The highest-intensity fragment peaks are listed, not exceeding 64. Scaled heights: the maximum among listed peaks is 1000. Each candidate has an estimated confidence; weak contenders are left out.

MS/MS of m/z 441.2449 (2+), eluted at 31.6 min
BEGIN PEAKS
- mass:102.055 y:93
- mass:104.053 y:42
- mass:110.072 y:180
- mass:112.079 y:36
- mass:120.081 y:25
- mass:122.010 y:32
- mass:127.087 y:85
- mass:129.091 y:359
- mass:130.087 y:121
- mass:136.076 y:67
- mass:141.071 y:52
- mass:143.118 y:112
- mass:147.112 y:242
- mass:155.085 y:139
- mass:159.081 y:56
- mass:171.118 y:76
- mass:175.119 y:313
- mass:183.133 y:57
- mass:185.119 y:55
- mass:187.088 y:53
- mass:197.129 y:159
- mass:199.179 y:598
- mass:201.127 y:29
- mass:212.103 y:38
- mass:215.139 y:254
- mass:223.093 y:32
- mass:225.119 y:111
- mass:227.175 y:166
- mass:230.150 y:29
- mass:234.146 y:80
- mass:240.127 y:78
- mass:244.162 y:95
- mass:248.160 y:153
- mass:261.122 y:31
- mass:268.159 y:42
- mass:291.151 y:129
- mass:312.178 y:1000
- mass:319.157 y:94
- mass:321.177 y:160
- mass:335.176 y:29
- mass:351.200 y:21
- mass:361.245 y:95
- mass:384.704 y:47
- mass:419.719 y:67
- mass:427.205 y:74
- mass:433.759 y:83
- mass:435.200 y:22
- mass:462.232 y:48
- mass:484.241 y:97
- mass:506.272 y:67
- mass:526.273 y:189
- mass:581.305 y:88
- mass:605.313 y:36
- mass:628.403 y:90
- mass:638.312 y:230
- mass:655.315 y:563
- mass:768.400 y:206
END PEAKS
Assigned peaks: {"y2+": 312.178, "a2+": 199.179, "y5+": 655.315, "y1+": 175.119, "y6+": 768.400, "y4+": 526.273, "immonium H": 110.072, "b2+": 227.175, "y5-H2O++": 319.157, "immonium E": 102.055, "y3+": 427.205, "y6++": 384.704}
Best candidate: LLEVDHR
Posterior probability: 0.99
Formula: C38H64N12O12
Calculated mass: 880.4767 Da
Intensity explained: 47%
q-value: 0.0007
Observed mass: 880.475 Da

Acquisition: The origin of the sample is Gallus gallus. Experimental condition: strain: specific-pathogen-free White Leghorn; material: spleen; time: 4 days post-infection. Digestion protease: trypsin. The data come from Q Exactive.